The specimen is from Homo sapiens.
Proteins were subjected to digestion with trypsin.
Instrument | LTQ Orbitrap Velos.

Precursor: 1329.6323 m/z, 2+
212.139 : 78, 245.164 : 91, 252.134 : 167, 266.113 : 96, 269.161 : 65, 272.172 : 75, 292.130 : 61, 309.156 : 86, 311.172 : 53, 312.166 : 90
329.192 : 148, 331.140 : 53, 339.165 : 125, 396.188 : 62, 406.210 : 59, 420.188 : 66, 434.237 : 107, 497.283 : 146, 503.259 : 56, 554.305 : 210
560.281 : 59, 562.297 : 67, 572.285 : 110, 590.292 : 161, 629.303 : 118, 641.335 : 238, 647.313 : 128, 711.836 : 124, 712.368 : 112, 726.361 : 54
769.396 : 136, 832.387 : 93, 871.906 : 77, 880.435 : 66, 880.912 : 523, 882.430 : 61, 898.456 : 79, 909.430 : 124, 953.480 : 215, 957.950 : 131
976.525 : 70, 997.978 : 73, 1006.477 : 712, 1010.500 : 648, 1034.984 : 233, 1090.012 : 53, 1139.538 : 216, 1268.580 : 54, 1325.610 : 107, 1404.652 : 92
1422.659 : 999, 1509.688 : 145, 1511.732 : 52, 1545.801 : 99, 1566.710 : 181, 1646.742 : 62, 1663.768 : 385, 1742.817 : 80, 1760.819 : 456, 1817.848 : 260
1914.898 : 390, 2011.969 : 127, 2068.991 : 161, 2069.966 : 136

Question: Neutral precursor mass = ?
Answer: 2657.250 Da, from (m/z − 1.00728) × 2.

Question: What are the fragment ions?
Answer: y2+ at 272.172, y3+ at 329.192, y5+ at 497.283, y6+ at 554.305, y7+ at 641.335, y8+ at 712.368, y9+ at 769.396, y11+ at 953.480, y12+ at 1010.500, y13+ at 1139.538, y14+ at 1268.580, y15+ at 1325.610, y16+ at 1422.659, y16++ at 711.836, y17+ at 1509.688, y18+ at 1566.710, y19+ at 1663.768, y19++ at 832.387, y20+ at 1760.819, y20++ at 880.912, y21+ at 1817.848, y21++ at 909.430, y22+ at 1914.898, y22++ at 957.950, y23+ at 2011.969, y23++ at 1006.477, y24+ at 2068.991, y24++ at 1034.984, b3+ at 292.130, b6+ at 590.292, b7+ at 647.313, y3-NH3+ at 312.166, y16-H2O+ at 1404.652, y19-NH3+ at 1646.742, y20-H2O+ at 1742.817, y20-H2O++ at 871.906, y23-NH3++ at 997.978, y25-H2O++ at 1090.012, b4-H2O+ at 331.140, b6-H2O+ at 572.285, b7-H2O+ at 629.303, b8-H2O+ at 726.361, b10-H2O+ at 880.435, a6+ at 562.297, internal GPP at 252.134, internal GPPG at 309.156, internal PPGS at 339.165, internal PGSPG at 396.188, internal PGPPG at 406.210, internal PPGPPG at 503.259

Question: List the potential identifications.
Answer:
- GFSGLQGPPGPPGSPGEQ[+0.9840]GPSGASGPAGPR (prob. 0.99)

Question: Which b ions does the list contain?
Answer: b3, b6 and b7.

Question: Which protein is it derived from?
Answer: Collagen alpha-1(I) chain (COL1A1, P02452), residues 1112 to 1141.

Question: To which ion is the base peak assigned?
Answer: m/z 1422.659, ion y16+, the last 16 residues (PGEQGPSGASGPAGPR), charge 1+.

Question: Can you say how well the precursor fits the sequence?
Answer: Taking 1329.6308 as the calculated m/z, the error equals +1.1 ppm.